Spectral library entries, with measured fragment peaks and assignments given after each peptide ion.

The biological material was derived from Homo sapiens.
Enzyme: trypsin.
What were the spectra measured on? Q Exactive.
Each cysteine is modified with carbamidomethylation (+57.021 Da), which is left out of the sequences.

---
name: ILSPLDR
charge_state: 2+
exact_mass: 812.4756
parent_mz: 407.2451
moz: [86.096,110.071,120.081,124.241,129.102,130.086,136.077,143.118,147.113,157.097,161.129,175.119,177.103,183.149,185.092,197.129,199.181,201.124,219.152,227.176,233.166,249.640,251.069,288.204,290.148,294.161,298.175,305.176,308.197,314.208,324.148,341.696,342.155,348.338,355.694,359.205,381.768,389.174,397.229,403.230,472.289,483.260,500.284,545.304,546.957,557.306,569.309,570.289,583.300,587.315,597.301,609.349,682.389,700.400]
RelativeIntensity: [98,9,5,1,1,3,2,2,3,3,4,21,3,2,1,1,38,2,1,16,1,1,4,4,2,1,1,2,1,1,3,2,3,1,1,6,1,3,1,7,6,3,49,1,1,4,2,3,1,100,5,3,3,30]
ion: ["imm(L/I)",null,null,null,null,null,null,null,null,"internal-SP-CO",null,"y1",null,null,"internal-SP",null,"a2","internal-LS",null,"b2",null,null,null,null,"y2","y5(2+)","internal-LSP",null,null,"b3",null,"y6-H2O(2+)",null,null,null,null,null,null,null,"y3",null,"y4-NH3","y4",null,null,null,"y5-H2O","y5-NH3",null,"y5",null,null,"y6-H2O","y6"]
Estimated confidence: very strong

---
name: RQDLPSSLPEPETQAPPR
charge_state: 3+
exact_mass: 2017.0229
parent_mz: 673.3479
moz: [144.063,175.119,187.107,193.049,197.127,199.108,201.123,214.154,215.139,221.419,227.102,239.111,241.117,243.133,258.146,282.180,288.205,338.206,340.155,356.219,369.223,400.193,407.230,411.221,415.218,425.237,439.234,440.257,443.247,460.065,471.919,513.274,524.310,638.350,644.718,665.813,669.368,675.357,698.359,717.357,745.403,766.381,767.385,784.396,785.388,869.487,895.459,896.448,897.477,1107.517,1108.494,1121.556,1413.723,1662.356,1756.540]
RelativeIntensity: [2,7,7,4,8,12,5,4,14,3,24,3,3,23,4,5,4,4,4,9,11,10,12,6,8,21,5,9,8,4,9,16,8,5,5,4,10,14,5,8,8,9,11,23,11,23,77,24,53,10,5,51,100,5,5]
ion: [null,"y1",null,null,null,null,null,null,null,null,null,null,null,null,null,null,null,null,null,null,"y3","b3",null,null,null,null,"y8-H2O(2+)","y4",null,null,null,"b4",null,null,null,null,"y6",null,null,"b13-NH3(2+)",null,"b7-H2O",null,"b7",null,"a8","y8",null,"b8",null,null,"y10",null,null,null]
Estimated confidence: very strong